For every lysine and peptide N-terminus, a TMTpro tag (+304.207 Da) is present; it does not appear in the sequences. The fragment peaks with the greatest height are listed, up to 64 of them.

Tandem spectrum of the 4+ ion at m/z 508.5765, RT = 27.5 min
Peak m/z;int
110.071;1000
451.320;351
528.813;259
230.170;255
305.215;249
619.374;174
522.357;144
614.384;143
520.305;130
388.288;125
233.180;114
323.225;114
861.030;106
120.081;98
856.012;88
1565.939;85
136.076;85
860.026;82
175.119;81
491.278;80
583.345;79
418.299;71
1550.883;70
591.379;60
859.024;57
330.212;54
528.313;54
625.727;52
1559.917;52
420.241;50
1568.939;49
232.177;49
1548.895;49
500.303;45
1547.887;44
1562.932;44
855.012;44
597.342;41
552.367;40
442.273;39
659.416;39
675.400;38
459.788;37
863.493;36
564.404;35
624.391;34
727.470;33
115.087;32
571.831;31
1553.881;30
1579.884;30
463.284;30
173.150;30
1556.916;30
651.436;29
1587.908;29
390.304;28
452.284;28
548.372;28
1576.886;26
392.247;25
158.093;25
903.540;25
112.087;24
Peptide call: IGRPGYKVTK - 90%
Chemical formula: C75[13C]21H162N18[15N]6O22 | Backbone bonds with an ion: 4 of 9 | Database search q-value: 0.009 | From protein: Splicing factor 3A subunit 2 (SF3A2, Q15428) | Protein's organism: Homo sapiens | Measured neutral mass: 2030.277 Da | Order taken from the database: G2-K7
Peak labels: 112.087 immonium R-NH3 | 136.076 immonium Y | 305.215 intact tag | 390.304 a1 | 418.299 b1 | 451.320 y1 | 552.367 y2 | 614.384 b3-NH3 | 651.436 y3

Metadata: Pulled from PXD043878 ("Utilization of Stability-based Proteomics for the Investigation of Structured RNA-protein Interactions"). The material is from Homo sapiens. Conditions of this sample: strain: LNCaP; material: nuclear lysate. The peptides result from digestion with trypsin. Run on Orbitrap Exploris 480, fragmented with HCD.